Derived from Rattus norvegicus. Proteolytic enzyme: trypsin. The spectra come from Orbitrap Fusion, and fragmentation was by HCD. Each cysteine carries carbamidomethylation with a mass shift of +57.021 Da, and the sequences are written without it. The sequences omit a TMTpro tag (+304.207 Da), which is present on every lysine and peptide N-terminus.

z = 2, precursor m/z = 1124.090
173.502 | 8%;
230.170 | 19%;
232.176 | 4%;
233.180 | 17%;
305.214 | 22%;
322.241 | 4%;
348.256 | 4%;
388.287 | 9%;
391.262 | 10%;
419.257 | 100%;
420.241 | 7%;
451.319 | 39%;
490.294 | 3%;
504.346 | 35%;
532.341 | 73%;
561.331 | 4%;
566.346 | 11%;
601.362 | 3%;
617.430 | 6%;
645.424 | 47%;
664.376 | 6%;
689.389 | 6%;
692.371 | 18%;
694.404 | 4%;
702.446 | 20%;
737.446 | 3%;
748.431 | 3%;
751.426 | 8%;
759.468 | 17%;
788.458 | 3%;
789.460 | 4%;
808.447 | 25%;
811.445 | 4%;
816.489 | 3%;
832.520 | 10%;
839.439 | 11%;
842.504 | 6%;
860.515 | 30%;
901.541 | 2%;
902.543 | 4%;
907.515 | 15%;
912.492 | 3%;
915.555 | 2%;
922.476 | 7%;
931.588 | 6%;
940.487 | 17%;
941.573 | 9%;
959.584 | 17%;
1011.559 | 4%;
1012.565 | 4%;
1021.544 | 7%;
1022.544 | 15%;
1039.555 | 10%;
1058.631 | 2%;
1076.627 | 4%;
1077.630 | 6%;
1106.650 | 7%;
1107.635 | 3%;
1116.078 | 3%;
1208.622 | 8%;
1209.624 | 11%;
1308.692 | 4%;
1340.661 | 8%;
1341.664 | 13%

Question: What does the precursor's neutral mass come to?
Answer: 2246.165 Da, calculated as (m/z − 1.00728) × 2.

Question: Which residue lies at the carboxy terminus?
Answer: Lysine [K].

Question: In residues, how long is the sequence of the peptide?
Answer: 14 residues long.

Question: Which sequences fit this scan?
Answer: NICFTVWDVGGQDK - 99%

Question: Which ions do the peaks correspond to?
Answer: 305.21 tag ion; 391.26 a1; 419.26 b1; 451.32 y1; 504.35 a2; 532.34 b2; 566.35 y2; 664.38 a3; 692.37 b3; 694.40 y3; 751.43 y4; 808.45 y5; 811.45 a4; 839.44 b4; 907.52 y6; 912.49 a5; 922.48 b5-18; 940.49 b5; 1011.56 a6; 1012.57 a6 isotope; 1021.54 b6-18; 1022.54 y7; 1039.56 b6; 1208.62 y8; 1209.62 y8 isotope; 1340.66 b8

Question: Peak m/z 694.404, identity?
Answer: m/z 694.404 is identified as y3, representing the last 3 residues (QDK), charge 1+.

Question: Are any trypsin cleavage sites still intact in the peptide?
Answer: No site was missed.

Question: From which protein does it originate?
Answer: ADP-ribosylation factor 4 (Arf4, P61751), residues 60 to 73; it is shared, with other genes numbering 1.

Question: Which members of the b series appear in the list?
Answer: b1, b2, b3, b4, b5, b6 and b8.